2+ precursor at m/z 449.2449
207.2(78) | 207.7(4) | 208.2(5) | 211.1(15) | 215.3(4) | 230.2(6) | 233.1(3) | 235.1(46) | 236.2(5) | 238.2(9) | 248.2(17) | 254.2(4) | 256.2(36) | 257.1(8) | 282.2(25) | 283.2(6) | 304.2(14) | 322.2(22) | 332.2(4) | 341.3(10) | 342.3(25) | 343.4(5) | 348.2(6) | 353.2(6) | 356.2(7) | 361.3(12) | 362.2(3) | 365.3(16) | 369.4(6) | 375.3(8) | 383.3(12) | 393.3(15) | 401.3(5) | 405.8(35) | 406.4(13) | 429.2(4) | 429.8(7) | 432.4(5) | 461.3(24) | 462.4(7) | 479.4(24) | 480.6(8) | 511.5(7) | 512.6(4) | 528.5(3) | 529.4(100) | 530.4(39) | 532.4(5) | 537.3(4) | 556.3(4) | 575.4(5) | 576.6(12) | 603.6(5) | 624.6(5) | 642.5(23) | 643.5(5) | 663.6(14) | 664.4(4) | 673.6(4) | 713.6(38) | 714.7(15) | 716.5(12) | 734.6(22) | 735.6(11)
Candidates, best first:
* YASPHPIL, probability 99%
Modified residues: none
Error: -0.4 ppm
Explained intensity: 33%
Backbone bonds with an ion: 5 of 7
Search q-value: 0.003
Measured neutral mass: 896.475 Da
Ions assigned: [(207.2, "a2"), (235.1, "b2"), (342.3, "y3"), (479.4, "y4"), (734.6, "y7"), (322.2, "b3"), (663.6, "y6"), (304.2, "b3-H2O"), (716.5, "y7-H2O"), (576.6, "y5"), (735.6, "y7 isotope"), (480.6, "y4 isotope"), (401.3, "b4-H2O"), (664.4, "y6 isotope"), (556.3, "b5")]

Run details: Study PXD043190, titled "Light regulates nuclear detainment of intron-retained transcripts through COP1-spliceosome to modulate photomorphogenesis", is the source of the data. Sample species: Arabidopsis thaliana. Sample details: genotype: DCS4 overexpression (Flag tag); treatment: immunoprecipitation bait DCS4 (Flag tag). The peptides come from proteins digested with trypsin. Acquired on Orbitrap Fusion with HCD. Fragment tolerance: 0.5 m/z.